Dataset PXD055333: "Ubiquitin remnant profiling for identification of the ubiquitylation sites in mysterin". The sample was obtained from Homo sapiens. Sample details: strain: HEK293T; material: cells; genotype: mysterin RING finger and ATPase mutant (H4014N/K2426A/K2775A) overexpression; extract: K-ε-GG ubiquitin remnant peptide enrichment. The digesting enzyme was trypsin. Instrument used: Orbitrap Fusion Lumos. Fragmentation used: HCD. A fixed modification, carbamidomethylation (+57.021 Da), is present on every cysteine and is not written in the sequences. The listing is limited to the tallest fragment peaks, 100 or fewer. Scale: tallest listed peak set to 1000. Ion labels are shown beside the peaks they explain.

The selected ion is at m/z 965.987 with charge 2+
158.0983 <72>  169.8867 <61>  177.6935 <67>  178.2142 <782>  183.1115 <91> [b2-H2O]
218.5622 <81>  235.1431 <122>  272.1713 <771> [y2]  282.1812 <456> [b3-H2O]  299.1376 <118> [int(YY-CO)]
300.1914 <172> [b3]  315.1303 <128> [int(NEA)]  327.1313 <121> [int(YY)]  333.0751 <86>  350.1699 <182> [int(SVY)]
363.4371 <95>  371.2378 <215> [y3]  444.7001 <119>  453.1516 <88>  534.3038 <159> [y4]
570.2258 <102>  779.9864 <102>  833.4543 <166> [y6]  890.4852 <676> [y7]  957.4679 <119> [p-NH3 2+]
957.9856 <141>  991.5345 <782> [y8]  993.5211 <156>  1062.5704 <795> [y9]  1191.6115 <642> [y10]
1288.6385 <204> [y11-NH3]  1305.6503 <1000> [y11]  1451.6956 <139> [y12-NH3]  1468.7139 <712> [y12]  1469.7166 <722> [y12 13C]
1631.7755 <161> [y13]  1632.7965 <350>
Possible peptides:
* ISVYYNEATGGK(gg)YVPR (0.99)
Mods: a diglycine remnant of ubiquitin on K12
Chemical formula: C87H131N23O27
Calculated monoisotopic mass: 1929.9585 Da
Explained intensity: 78%
Organism: Homo sapiens
Precursor neutral mass: 1929.959 Da
Order not fixed by the main ion series: I1-V3, G11-K12, P15-R16